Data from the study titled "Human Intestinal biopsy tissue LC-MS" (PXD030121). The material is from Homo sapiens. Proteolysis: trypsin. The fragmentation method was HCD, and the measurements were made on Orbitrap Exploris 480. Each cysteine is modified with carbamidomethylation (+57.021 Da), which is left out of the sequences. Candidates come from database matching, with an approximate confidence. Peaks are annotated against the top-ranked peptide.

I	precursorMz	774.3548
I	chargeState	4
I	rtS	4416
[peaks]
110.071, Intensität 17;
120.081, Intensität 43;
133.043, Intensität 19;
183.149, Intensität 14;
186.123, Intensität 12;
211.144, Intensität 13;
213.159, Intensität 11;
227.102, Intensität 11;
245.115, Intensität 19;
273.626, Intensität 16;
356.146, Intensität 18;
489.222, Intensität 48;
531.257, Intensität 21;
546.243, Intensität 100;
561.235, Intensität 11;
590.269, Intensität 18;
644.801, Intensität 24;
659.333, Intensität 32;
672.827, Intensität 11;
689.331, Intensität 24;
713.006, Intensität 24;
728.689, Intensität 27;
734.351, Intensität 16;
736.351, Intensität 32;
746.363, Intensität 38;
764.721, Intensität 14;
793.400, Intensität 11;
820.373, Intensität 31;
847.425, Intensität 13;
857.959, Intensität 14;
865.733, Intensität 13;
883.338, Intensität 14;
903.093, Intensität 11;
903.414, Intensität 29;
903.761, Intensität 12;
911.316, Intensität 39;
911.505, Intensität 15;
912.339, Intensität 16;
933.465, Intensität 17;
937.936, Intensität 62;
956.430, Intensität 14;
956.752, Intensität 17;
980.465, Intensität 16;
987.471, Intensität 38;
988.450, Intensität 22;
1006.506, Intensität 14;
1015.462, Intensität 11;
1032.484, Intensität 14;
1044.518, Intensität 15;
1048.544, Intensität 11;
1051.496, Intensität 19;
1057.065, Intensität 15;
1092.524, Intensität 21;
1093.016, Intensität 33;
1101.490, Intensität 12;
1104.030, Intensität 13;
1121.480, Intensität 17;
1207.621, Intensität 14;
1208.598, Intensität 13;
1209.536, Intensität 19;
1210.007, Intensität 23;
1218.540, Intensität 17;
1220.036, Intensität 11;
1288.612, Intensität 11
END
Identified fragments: Imm-H (110.071) | Imm-F (120.081) | Imm-C(cam) (133.043) | int. PL-CO (183.149) | int. PL (211.144) | int. LV (213.159) | y4^2 (245.115) | y5^2 (273.626) | y4 (489.222) | y5 (546.243) | y6 (659.333) | y13^2 (672.827) | y21^3 (728.689) | y7 (746.363) | y16^2 (793.400) | a10 (883.338) | y27^3 (903.093) | b10 (911.316) | y18^2 (937.936) | y28^3 (956.430) | y9 (980.465) | y19^2 (987.471) | y10 (1051.496) | y21^2 (1092.524) | b23^2 (1101.490) | b12 (1121.480) | b25-H2O^2 (1209.536) | b25-NH3^2 (1210.007) | b25^2 (1218.540)
Call: GGICNGDGGTPLVCEGLAHGVASFSLGPCGR and a sodium ion in place of a proton (+21.982 Da), position not fixed by the fragments 0.40
Precursor neutral mass: 3093.390 Da